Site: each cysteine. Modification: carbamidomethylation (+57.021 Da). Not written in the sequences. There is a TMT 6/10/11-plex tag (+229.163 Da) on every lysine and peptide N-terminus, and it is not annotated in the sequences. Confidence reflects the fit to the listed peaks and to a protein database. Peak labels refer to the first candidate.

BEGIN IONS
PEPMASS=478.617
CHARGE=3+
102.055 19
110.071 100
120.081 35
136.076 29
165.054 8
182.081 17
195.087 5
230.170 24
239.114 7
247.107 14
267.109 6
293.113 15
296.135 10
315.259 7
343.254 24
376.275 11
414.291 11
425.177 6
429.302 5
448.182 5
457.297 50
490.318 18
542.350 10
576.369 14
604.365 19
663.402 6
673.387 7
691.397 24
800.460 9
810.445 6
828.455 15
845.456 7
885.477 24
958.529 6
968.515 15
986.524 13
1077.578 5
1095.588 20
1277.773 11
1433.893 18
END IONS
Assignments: 230.170 tag ion, 315.259 a(1), 343.254 b(1), 376.275 y(1), 414.291 b(2), 490.318 y(2), 542.350 b(3), 845.456 b(6)
Putative peptide: LAQTSDVNK, good
Chemical formula: C56[13C]8H110N14[15N]2O20
Calculated monoisotopic mass: 1432.8291 Da
Explained intensity: 17%
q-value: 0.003
Organism: Homo sapiens
Observed mass: 1432.829 Da

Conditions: The sample was taken from Homo sapiens. Sample details: material: esophageal biopsy; multiplexed: Barrett's esophagus, paired adjacent normal and non-Barrett's control biopsies. Protein digestion was performed with trypsin. These spectra were measured on Q Exactive HF-X. Where isotope peaks gave a fragment's charge, it was converted to its singly charged m/z.